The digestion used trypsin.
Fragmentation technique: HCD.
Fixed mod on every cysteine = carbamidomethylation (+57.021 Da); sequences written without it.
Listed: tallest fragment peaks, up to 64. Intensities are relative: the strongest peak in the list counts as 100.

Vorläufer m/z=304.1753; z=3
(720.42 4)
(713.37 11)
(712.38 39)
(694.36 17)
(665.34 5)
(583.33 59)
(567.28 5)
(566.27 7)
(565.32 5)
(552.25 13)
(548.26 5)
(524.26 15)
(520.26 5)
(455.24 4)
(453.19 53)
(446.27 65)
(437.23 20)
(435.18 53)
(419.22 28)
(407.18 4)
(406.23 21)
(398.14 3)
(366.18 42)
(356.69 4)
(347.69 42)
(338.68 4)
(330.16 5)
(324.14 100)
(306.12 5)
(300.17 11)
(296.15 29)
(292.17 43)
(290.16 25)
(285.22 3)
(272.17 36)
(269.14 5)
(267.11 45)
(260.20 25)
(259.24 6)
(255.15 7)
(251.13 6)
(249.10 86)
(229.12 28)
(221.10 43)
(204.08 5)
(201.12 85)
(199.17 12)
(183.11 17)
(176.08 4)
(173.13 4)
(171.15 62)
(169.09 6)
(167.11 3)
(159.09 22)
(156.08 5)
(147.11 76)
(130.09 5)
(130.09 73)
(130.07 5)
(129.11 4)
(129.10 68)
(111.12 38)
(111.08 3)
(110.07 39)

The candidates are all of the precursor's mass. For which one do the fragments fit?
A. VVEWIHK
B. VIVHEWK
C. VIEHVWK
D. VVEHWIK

(D)

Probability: 0.99
Fragment annotation: H immonium (110.07), y(1)-H2O+ (129.10), y(1)-NH3+ (130.09), y(1)+ (147.11), W immonium (159.09), a(2)+ (171.15), y(2)+ (260.20), y(4)++ (292.17), y(5)-H2O++ (347.69), y(5)++ (356.69), VEH internal (366.18), y(6)++ (406.23), EHW-H2O internal (435.18), HWI internal (437.23), y(3)+ (446.27), EHW internal (453.19), VEHW internal (552.25), y(4)-H2O+ (565.32), EHWI internal (566.27), y(4)+ (583.33), y(5)-H2O+ (694.36), y(5)+ (712.38)